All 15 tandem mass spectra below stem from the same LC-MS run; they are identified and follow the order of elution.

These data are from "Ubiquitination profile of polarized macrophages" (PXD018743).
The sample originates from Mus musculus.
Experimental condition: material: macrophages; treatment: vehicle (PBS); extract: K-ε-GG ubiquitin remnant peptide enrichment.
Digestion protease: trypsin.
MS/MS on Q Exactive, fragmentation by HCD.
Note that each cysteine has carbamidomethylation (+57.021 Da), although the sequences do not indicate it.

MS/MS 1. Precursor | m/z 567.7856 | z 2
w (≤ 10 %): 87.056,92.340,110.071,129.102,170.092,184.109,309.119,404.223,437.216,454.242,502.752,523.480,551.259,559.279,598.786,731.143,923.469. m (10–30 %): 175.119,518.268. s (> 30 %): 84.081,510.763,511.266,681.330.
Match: NPK[+114.0429]YNTQR (firm)
Molecular formula: C47H75N17O16
Monoisotopic mass: 1133.5578 Da
Mass error: -1.0 ppm
Intensity explained: 47%
Organism: Mus musculus
Precursor neutral mass: 1133.557 Da
Matched peaks: 175.119 y(1) | 404.223 y(3) | 518.268 y(4) | 681.330 y(5) | 923.469 y(6) | 510.763 y(7)++ | 454.242 b(3) | 437.216 b(3)-NH3 | 87.056 a(1) | 184.109 a(2)

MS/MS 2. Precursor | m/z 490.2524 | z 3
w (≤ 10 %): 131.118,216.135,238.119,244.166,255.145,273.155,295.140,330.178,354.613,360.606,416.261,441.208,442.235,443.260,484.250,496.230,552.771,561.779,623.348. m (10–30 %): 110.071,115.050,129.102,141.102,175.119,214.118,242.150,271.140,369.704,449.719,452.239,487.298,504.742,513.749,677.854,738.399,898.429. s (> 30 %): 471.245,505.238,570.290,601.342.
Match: SK[+114.0429]LQCHNAQLR (firm)
Molecular formula: C59H101N23O19S
Monoisotopic mass: 1467.7365 Da
Mass error: -0.8 ppm
Intensity explained: 57%
Organism: Mus musculus
Precursor neutral mass: 1467.735 Da
Matched peaks: 175.119 y(1) | 416.261 y(3) | 487.298 y(4) | 601.342 y(5) | 738.399 y(6) | 369.704 y(6)++ | 898.429 y(7) | 449.719 y(7)++ | 513.749 y(8)++ | 570.290 y(9)++ | 330.178 b(2) | 443.260 b(3) | 441.208 y(7)-NH3++ | 505.238 y(8)-NH3++ | 561.779 y(9)-NH3++ | 484.250 p-H2O+++ | 242.150 int. LQ | 110.071 Imm-H

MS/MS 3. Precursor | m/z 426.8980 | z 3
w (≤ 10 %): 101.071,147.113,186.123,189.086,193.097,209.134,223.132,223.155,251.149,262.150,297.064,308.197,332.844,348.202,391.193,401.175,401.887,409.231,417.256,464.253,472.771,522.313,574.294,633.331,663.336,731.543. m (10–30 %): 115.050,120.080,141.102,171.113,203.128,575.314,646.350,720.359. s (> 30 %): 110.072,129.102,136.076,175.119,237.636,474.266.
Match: IGYGK[+114.0429]ATPTTR (firm)
Molecular formula: C55H91N17O18
Monoisotopic mass: 1277.6728 Da
Mass error: -0.5 ppm
Intensity explained: 44%
Organism: Mus musculus
Precursor neutral mass: 1277.672 Da
Matched peaks: 175.119 y(1) | 474.266 y(4) | 237.636 y(4)++ | 575.314 y(5) | 646.350 y(6) | 171.113 b(2) | 391.193 b(4) | 633.331 b(5) | 464.253 y(8)-H2O++ | 574.294 y(10)-H2O++ | 136.076 Imm-Y

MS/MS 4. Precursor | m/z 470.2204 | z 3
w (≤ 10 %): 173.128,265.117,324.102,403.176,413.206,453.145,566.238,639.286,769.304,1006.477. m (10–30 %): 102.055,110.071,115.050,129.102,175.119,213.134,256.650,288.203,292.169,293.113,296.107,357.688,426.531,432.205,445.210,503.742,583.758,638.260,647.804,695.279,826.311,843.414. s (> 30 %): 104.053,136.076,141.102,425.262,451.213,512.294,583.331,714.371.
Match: K[+114.0429]CYEMASHLR (firm)
Molecular formula: C58H93N19O18S2
Monoisotopic mass: 1407.6387 Da
Mass error: +0.4 ppm
Intensity explained: 68%
Organism: Mus musculus
Precursor neutral mass: 1407.639 Da
Matched peaks: 175.119 y(1) | 288.203 y(2) | 425.262 y(3) | 213.134 y(3)++ | 512.294 y(4) | 256.650 y(4)++ | 583.331 y(5) | 292.169 y(5)++ | 714.371 y(6) | 357.688 y(6)++ | 843.414 y(7) | 1006.477 y(8) | 503.742 y(8)++ | 583.758 y(9)++ | 403.176 b(2) | 566.238 b(3) | 695.279 b(4) | 413.206 y(7)-H2O++ | 265.117 int. YE-CO | 293.113 int. YE | 296.107 int. CY-CO | 324.102 int. CY | 453.145 int. CYE | 102.055 Imm-E | 104.053 Imm-M | 110.071 Imm-H | 136.076 Imm-Y

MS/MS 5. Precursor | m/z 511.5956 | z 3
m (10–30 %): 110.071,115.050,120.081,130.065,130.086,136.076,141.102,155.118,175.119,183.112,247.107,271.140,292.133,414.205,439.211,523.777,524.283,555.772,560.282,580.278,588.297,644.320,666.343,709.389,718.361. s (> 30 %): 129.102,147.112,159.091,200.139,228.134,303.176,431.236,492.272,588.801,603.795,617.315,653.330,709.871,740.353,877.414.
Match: NLVSK[+114.0429]HSETFTR (good)
Molecular formula: C65H105N21O22
Monoisotopic mass: 1531.7743 Da
Mass error: -6.1 ppm
Intensity explained: 44%
Precursor neutral mass: 1531.765 Da
Matched peaks: 175.119 y(1) | 524.283 y(4) | 653.330 y(5) | 740.353 y(6) | 877.414 y(7) | 439.211 y(7)++ | 560.282 y(8)++ | 603.795 y(9)++ | 709.871 y(11)++ | 228.134 b(2) | 644.320 y(10)-H2O++ | 200.139 a(2) | 110.071 Imm-H | 120.081 Imm-F

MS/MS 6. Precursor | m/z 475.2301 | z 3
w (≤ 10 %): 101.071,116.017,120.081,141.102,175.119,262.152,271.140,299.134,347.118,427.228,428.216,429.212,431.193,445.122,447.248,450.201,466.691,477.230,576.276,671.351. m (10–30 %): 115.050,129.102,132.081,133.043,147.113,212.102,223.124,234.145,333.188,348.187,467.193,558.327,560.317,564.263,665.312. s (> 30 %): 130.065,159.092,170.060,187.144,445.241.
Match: AK[+114.0429]DFCQNIASR (good)
Molecular formula: C58H94N20O20S
Monoisotopic mass: 1422.6674 Da
Mass error: +0.8 ppm
Intensity explained: 17%
Organism: Mus musculus
Precursor neutral mass: 1422.668 Da
Matched peaks: 175.119 y(1) | 262.152 y(2) | 333.188 y(3) | 560.317 y(5) | 429.212 b(3) | 576.276 b(4) | 671.351 y(6)-NH3 | 101.071 Imm-Q | 120.081 Imm-F | 133.043 Imm-C(cam)

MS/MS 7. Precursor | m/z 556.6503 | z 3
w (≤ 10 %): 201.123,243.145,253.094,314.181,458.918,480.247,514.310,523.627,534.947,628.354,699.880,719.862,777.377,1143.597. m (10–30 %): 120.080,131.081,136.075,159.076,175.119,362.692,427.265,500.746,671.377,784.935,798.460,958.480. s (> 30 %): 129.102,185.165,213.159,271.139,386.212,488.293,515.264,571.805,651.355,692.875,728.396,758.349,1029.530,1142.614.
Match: VLAK[+114.0429]LACGLNKPNR (firm)
Molecular formula: C71H126N24O20S
Monoisotopic mass: 1666.9301 Da
Mass error: -0.6 ppm
Intensity explained: 62%
Organism: Mus musculus
Precursor neutral mass: 1666.929 Da
Matched peaks: 175.119 y(1) | 386.212 y(3) | 514.310 y(4) | 628.354 y(5) | 798.460 y(7) | 958.480 y(8) | 1029.530 y(9) | 515.264 y(9)++ | 1142.614 y(10) | 571.805 y(10)++ | 692.875 y(11)++ | 728.396 y(12)++ | 784.935 y(13)++ | 523.627 y(13)+++ | 213.159 b(2) | 185.165 a(2) | 243.145 int. NK | 314.181 int. AK[+114.0429] | 427.265 int. LAK[+114.0429]

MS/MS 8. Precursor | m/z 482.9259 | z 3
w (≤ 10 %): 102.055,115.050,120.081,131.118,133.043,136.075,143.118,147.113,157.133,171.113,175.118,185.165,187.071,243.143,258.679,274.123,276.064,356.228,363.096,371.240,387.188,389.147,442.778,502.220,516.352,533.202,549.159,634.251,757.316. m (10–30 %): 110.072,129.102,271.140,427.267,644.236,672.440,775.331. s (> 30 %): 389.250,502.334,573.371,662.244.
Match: LCDSGELVAIK[+114.0429]K (firm)
Molecular formula: C61H107N17O21S
Monoisotopic mass: 1445.7548 Da
Mass error: +0.7 ppm
Intensity explained: 79%
Organism: Mus musculus
Precursor neutral mass: 1445.756 Da
Matched peaks: 147.113 y(1) | 389.250 y(2) | 502.334 y(3) | 573.371 y(4) | 672.440 y(5) | 274.123 b(2) | 389.147 b(3) | 533.202 b(5) | 662.244 b(6) | 775.331 b(7) | 129.102 y(1)-H2O | 371.240 y(2)-H2O | 644.236 b(6)-H2O | 757.316 b(7)-H2O | 634.251 a(6) | 143.118 int. VA-CO | 171.113 int. VA | 187.071 int. GE | 276.064 int. CD | 356.228 int. IK[+114.0429] | 363.096 int. CDS | 387.188 int. SGEL | 427.267 int. AIK[+114.0429] | 102.055 Imm-E | 133.043 Imm-C(cam)

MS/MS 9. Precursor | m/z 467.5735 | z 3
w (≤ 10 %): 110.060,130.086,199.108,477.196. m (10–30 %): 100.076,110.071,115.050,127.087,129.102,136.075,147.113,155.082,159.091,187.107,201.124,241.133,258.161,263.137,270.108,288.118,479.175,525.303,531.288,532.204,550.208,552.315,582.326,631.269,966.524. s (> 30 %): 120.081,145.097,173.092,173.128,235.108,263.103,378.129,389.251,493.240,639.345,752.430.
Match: ATDFDVLSYK[+114.0429]K (firm)
Molecular formula: C63H97N15O21
Monoisotopic mass: 1399.6983 Da
Mass error: +0.2 ppm
Intensity explained: 79%
Organism: Mus musculus
Precursor neutral mass: 1399.699 Da
Matched peaks: 147.113 y(1) | 389.251 y(2) | 552.315 y(3) | 639.345 y(4) | 752.430 y(5) | 966.524 y(7) | 173.092 b(2) | 288.118 b(3) | 550.208 b(5) | 129.102 y(1)-H2O | 130.086 y(1)-NH3 | 155.082 b(2)-H2O | 270.108 b(3)-H2O | 532.204 b(5)-H2O | 631.269 b(6)-H2O | 145.097 a(2) | 173.128 int. LS-CO | 201.124 int. LS | 235.108 int. DF-CO | 263.103 int. DF | 378.129 int. DFD | 477.196 int. DFDV | 479.175 int. TDFD | 493.240 int. SYK[+114.0429] | 120.081 Imm-F | 136.075 Imm-Y

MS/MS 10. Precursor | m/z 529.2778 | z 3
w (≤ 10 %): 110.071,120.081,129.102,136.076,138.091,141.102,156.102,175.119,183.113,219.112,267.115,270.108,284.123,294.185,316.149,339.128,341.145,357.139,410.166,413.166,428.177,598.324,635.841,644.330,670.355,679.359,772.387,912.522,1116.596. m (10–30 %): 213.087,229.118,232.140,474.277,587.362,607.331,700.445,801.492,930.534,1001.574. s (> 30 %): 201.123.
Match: DLSGPDAETLLK[+114.0429]GR (firm)
Molecular formula: C66H112N20O25
Monoisotopic mass: 1584.8107 Da
Mass error: +0.5 ppm
Intensity explained: 86%
Organism: Mus musculus
Precursor neutral mass: 1584.812 Da
Matched peaks: 175.119 y(1) | 232.140 y(2) | 474.277 y(3) | 587.362 y(4) | 294.185 y(4)++ | 700.445 y(5) | 801.492 y(6) | 930.534 y(7) | 1001.574 y(8) | 1116.596 y(9) | 607.331 y(10)++ | 635.841 y(11)++ | 679.359 y(12)++ | 229.118 b(2) | 316.149 b(3) | 912.522 y(7)-H2O | 598.324 y(10)-H2O++ | 670.355 y(12)-H2O++ | 201.123 a(2) | 213.087 int. PD | 270.108 int. GPD | 284.123 int. PDA | 341.145 int. GPDA | 357.139 int. SGPD | 413.166 int. PDAE

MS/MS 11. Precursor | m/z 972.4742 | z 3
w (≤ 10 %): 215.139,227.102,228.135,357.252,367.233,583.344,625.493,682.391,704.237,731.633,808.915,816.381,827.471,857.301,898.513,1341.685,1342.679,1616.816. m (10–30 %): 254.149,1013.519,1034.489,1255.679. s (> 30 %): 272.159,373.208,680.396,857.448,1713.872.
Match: VATLNSEEENDPPTYK[+114.0429]DAFPPLPEK (good)
Molecular formula: C129H195N31O46
Monoisotopic mass: 2914.3872 Da
Mass error: +4.6 ppm
Intensity explained: 86%
Organism: Mus musculus
Precursor neutral mass: 2914.401 Da
Matched peaks: 373.208 y(3) | 583.344 y(5) | 680.396 y(6) | 827.471 y(7) | 898.513 y(8) | 1013.519 y(9) | 1255.679 y(10) | 1616.816 y(13) | 808.915 y(13)++ | 1713.872 y(14) | 857.448 y(14)++ | 272.159 b(3) | 254.149 b(3)-H2O | 367.233 b(4)-H2O | 215.139 int. TL | 227.102 int. PE | 228.135 int. LN | 816.381 int. PPTYK[+114.0429]D

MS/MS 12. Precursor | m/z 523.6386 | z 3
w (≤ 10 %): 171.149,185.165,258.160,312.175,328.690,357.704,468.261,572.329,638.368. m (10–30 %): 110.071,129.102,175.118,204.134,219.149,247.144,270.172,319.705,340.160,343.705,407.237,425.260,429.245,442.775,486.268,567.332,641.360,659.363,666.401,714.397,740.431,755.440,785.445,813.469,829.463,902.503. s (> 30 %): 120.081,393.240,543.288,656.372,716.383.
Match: LK[+114.0429]DLGVLGSFIHR (good)
Molecular formula: C71H117N21O19
Monoisotopic mass: 1567.8835 Da
Mass error: +6.7 ppm
Intensity explained: 30%
Organism: Mus musculus
Precursor neutral mass: 1567.894 Da
Matched peaks: 175.118 y(1) | 312.175 y(2) | 425.260 y(3) | 572.329 y(4) | 659.363 y(5) | 716.383 y(6) | 829.463 y(7) | 641.360 b(5) | 740.431 b(6) | 110.071 Imm-H | 120.081 Imm-F

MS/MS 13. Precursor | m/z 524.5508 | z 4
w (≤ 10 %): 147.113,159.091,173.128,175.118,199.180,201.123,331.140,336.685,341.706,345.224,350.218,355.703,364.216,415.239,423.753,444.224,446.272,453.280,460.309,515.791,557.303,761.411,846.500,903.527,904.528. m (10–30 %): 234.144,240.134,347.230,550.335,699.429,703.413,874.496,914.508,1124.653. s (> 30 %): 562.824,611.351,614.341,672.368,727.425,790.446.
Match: VRFPNLFPPLK[+114.0429]PETVAR (firm)
Molecular formula: C98H155N27O24
Monoisotopic mass: 2094.1738 Da
Mass error: +0.1 ppm
Intensity explained: 71%
Organism: Mus musculus
Precursor neutral mass: 2094.174 Da
Matched peaks: 175.118 y(1) | 345.224 y(3) | 446.272 y(4) | 672.368 y(6) | 336.685 y(6)++ | 914.508 y(7) | 562.824 y(9)++ | 611.351 y(10)++ | 614.341 b(5) | 727.425 b(6) | 364.216 b(6)++ | 874.496 b(7) | 557.303 y(5)-H2O | 355.703 b(6)-NH3++ | 703.413 b(11)-H2O++ | 699.429 a(6) | 846.500 a(7) | 173.128 int. TV-CO | 201.123 int. TV | 453.280 int. PLK[+114.0429] | 550.335 int. PPLK[+114.0429]

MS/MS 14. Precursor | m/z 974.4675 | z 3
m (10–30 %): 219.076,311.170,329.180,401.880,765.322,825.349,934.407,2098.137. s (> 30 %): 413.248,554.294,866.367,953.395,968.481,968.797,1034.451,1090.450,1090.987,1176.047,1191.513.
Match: QSIK[+114.0429]GILEAAFSEELTHSTNCTQDK (good)
Molecular formula: C122H197N35O46S
Monoisotopic mass: 2920.3873 Da
Mass error: -2.3 ppm
Intensity explained: 92%
Organism: Mus musculus
Precursor neutral mass: 2920.381 Da
Matched peaks: 765.322 y(6) | 866.367 y(7) | 953.395 y(8) | 1090.450 y(9) | 1191.513 y(10) | 825.349 y(14)++ | 934.407 y(16)++ | 1034.451 y(18)++ | 1090.987 y(19)++ | 1176.047 y(21)++ | 329.180 b(3) | 311.170 b(3)-H2O | 554.294 b(4)-NH3 | 968.481 p-H2O+++ | 968.797 p-NH3+++ | 413.248 int. IK[+114.0429]G

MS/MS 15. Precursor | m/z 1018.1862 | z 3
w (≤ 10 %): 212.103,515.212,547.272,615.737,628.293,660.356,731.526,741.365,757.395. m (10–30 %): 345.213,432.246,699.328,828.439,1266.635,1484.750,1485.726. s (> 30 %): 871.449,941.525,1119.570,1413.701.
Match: IAQK[+114.0429]AMALPSSGEGLAFFTFPNIDSPTK (good)
Molecular formula: C138H214N34O42S
Monoisotopic mass: 3051.5376 Da
Mass error: -0.3 ppm
Intensity explained: 88%
Organism: Mus musculus
Precursor neutral mass: 3051.537 Da
Matched peaks: 345.213 y(3) | 432.246 y(4) | 547.272 y(5) | 660.356 y(6) | 871.449 y(8) | 1119.570 y(10) | 1266.635 y(11) | 1413.701 y(12) | 1484.750 y(13) | 757.395 b(6) | 828.439 b(7) | 941.525 b(8) | 212.103 int. PN | 515.212 int. PSSGEG